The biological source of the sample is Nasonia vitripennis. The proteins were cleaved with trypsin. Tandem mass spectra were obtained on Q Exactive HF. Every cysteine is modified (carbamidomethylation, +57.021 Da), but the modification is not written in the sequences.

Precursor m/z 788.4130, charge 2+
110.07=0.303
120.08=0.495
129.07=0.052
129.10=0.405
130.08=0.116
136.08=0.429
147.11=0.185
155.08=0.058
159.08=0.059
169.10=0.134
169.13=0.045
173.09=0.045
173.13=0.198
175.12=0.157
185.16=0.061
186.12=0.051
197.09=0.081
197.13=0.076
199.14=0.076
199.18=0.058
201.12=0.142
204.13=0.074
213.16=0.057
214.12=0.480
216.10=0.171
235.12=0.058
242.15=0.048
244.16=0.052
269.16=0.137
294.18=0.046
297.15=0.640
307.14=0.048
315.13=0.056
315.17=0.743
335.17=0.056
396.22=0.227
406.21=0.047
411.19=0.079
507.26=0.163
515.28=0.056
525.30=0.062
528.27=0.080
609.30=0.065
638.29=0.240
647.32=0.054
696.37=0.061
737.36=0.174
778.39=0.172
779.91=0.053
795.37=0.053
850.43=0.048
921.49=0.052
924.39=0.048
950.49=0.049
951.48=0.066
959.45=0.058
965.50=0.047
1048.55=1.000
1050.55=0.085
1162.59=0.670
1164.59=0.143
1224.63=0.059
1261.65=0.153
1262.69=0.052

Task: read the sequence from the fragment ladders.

The precursor, m/z 788.4130 with charge state 2+, has neutral mass 1574.811 Da.

The y series goes from the C-terminus, and its starting value is water plus a proton (19.018):
y1 147.11: +128.09 = K
y2 204.13: +57.02 = G
y3 335.17: +131.04 = M
y4 406.21: +71.04 = A
y5 507.26: +101.05 = T
y6 638.29: +131.03 = M
y7 737.36: +99.07 = V
y8 850.43: +113.07 = L/I
y9 951.48: +101.05 = T
y10 1048.55: +97.07 = P
y11 1162.59: +114.04 = N
y12 1261.65: +99.06 = V
Difference between MH+ and the last y ion: 314.17 = a gap, perhaps K + W

b series, read from the N-terminus, beginning at a proton (1.007):
b2 214.12: +213.11 = a gap, perhaps G + R, or N + V
b3 315.17: +101.05 = T
b5 528.27: +213.10 = a gap, perhaps N + V

From these steps alone: <gap 213.11>TVNPTLVMTAMGK. L = Leu or Ile.

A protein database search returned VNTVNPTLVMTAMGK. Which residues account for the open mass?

213.11 = VN (calculated 213.111)
Peptide mass: 1574.816 Da (calculated).

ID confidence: 0.99
Matched peaks:
129.10 y1-H2O
130.08 y1-NH3
147.11 y1
155.08 int TA-H2O
173.09 int TA
173.13 int TV-CO
185.16 int LV-CO
186.12 a2
197.09 b2-NH3
201.12 int TV
204.13 y2
213.16 int LV
214.12 b2
216.10 int NT
297.15 b3-H2O
315.17 b3
335.17 y3
396.22 b4-H2O
406.21 y4
507.26 y5
528.27 b5
638.29 y6
737.36 y7
779.91 precursor-NH3++
850.43 y8
921.49 b9-NH3
951.48 y9
1048.55 y10
1162.59 y11
1224.63 b12-NH3
1261.65 y12